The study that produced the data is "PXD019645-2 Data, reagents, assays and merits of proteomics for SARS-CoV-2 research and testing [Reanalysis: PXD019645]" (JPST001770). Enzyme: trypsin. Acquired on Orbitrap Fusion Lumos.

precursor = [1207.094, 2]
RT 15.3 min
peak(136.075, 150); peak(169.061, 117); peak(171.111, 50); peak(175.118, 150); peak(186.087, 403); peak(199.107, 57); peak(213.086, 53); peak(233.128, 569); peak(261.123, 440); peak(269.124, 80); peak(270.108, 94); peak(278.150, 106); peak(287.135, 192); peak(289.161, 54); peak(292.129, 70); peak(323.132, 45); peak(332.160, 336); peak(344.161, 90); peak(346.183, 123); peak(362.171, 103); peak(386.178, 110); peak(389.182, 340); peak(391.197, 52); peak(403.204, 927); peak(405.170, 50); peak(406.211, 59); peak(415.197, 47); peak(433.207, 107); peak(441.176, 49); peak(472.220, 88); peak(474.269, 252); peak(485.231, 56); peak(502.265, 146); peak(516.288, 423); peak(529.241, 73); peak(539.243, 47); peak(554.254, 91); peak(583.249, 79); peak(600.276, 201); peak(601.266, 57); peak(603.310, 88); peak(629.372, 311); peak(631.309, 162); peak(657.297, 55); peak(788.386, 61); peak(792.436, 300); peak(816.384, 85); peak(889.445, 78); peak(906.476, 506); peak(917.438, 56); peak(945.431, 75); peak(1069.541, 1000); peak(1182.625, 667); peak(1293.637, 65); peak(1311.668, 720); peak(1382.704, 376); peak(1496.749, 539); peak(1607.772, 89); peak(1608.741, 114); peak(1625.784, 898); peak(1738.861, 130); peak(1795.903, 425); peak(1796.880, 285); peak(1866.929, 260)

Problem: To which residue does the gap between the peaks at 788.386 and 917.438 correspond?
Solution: Difference 129.052, in line with glutamate (E) (residue mass 129.043).

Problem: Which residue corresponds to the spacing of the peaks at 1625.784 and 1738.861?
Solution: The match is leucine or isoleucine (L/I): gap 113.077, residue mass 113.084.

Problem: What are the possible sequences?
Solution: GQTPYAGIENAEIYNYLIGGNR
P(correct): 99%
Other contenders: -

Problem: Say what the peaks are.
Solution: immonium Y = 136.075, b2-NH3 = 169.061, int. GI = 171.111, y1 = 175.118, b2 = 186.087, int. TP = 199.107, int. PY-CO = 233.128, int. PY = 261.123, b3-H2O = 269.124, b3-NH3 = 270.108, b3 = 287.135, y2 = 289.161, int. YAG = 292.129, int. PYA = 332.160, int. TPY-H2O = 344.161, y3 = 346.183, int. TPY = 362.171, y4-NH3 = 386.178, int. PYAG = 389.182, int. IYN = 391.197, y4 = 403.204, int. TPYA = 433.207, int. YNY = 441.176, int. PYAGI = 502.265, y5 = 516.288, b5-H2O = 529.241, b6-H2O = 600.276, b6-NH3 = 601.266, y6 = 629.372, int. PYAGIE = 631.309, b7-H2O = 657.297, b8 = 788.386, y7 = 792.436, y8-NH3 = 889.445, y8 = 906.476, b9 = 917.438, y9 = 1069.541, y10 = 1182.625, y11 = 1311.668, y12 = 1382.704, y13 = 1496.749, y14-H2O = 1607.772, y14 = 1625.784, y15 = 1738.861, y16 = 1795.903, y17 = 1866.929

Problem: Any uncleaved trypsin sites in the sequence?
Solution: Zero.

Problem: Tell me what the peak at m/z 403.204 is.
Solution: Assignment for m/z 403.204: y4, i.e. the last 4 residues (GGNR), charge 1+.

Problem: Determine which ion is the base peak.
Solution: m/z 1069.541 is identified as y9, representing the last 9 residues (YNYLIGGNR), charge 1+.

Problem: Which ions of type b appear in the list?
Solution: b2, b3, b8 and b9.